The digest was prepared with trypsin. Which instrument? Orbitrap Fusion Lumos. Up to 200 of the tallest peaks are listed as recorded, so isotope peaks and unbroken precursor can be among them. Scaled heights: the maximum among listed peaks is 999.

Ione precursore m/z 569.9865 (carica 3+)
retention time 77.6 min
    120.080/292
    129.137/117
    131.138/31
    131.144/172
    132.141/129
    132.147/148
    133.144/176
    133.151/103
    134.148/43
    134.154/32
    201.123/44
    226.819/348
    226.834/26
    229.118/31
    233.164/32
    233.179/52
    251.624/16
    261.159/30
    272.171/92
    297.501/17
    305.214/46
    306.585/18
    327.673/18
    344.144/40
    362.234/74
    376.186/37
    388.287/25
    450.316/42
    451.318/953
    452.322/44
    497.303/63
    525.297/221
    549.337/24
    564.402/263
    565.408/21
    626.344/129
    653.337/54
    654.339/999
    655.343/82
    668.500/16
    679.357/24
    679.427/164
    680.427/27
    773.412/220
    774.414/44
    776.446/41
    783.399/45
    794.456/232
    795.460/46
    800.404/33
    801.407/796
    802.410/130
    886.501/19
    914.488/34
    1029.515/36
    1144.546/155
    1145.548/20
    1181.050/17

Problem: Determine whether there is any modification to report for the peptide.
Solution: Yes, modified as follows: a TMTpro tag on the N-terminus, deamidation on N6 and a TMTpro tag on K9.

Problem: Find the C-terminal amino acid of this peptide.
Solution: Lysine, i.e. K.

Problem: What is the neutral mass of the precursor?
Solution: Subtract 1.00728 from the m/z and multiply the result by 3: 1706.938 Da.

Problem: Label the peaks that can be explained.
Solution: 120.08 Imm-F, 129.14 reporter ion, 131.14 reporter ion, 131.14 reporter ion, 132.14 reporter ion, 132.15 reporter ion, 133.14 reporter ion, 133.15 reporter ion, 134.15 reporter ion, 134.15 reporter ion, 201.12 int. IN[Deamidated]-28, 229.12 int. IN[Deamidated], 233.16 int. FI-28, 261.16 int. FI, 305.21 whole tag, 344.14 int. IN[Deamidated]D, 362.23 b1, 376.19 int. FIN[Deamidated], 451.32 y1, 452.32 y1+i, 497.30 a2, 525.30 b2, 564.40 y2, 565.41 y2+i, 626.34 a3, 654.34 b3, 655.34 b3+i, 679.43 y3, 680.43 y3+i, 773.41 a4, 774.41 a4+i, 776.45 y4-18, 783.40 b4-18, 794.46 y4, 795.46 y4+i, 801.41 b4, 802.41 b4+i, 886.50 a5, 914.49 b5, 1029.52 b6, 1144.55 b7, 1145.55 b7+i

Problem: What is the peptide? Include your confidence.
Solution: [TMTpro]-GYEFIN[Deamidated]DIK[TMTpro]
Confidence: 0.99

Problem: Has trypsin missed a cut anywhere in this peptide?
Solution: None.

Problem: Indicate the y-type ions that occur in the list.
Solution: y1, y2, y3 and y4.